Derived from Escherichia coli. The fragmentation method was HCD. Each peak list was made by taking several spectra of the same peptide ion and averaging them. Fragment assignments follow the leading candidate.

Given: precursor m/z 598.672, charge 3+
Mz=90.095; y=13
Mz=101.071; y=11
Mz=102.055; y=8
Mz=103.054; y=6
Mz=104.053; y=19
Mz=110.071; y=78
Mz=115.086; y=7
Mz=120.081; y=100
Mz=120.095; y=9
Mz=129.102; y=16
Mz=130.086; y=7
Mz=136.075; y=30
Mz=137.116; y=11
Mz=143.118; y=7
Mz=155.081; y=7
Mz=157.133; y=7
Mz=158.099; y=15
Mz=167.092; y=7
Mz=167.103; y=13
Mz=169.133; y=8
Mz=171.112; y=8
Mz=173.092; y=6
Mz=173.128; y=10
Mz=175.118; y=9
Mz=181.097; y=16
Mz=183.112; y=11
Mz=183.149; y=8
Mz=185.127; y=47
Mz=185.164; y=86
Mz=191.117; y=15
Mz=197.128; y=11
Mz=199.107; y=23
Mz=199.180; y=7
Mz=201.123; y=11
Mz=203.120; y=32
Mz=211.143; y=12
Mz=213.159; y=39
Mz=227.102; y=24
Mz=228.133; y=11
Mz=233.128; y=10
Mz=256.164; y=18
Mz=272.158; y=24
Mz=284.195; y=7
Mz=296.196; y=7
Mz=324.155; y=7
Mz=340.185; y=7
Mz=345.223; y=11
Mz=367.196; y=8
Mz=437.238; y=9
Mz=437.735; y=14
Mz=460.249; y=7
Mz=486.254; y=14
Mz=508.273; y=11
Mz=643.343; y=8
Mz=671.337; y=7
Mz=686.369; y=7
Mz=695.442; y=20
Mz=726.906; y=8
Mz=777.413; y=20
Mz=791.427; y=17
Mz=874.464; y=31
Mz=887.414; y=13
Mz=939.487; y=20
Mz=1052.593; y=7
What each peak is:
101.07  immonium Q
102.06  immonium E
136.08  immonium Y
185.13  y1
185.16  a2
213.16  b2
284.20  y2
695.44  y6
726.91  y12^2
791.43  y13^2
1052.59  y9
Proposed peptides:
  LVEAYR(+10)ELDQALVVR(+10) | 90%
PTMs: a heavy SILAC label on R6 and a heavy SILAC label on R15; Chemical formula: C67[13C]12H132N14[15N]8O24; Matched intensity: 26%; Bond coverage: 6 of 14; Source protein: G/U mismatch-specific DNA glycosylase (mug, P0A9H1); Residues: 152-166; Species: Escherichia coli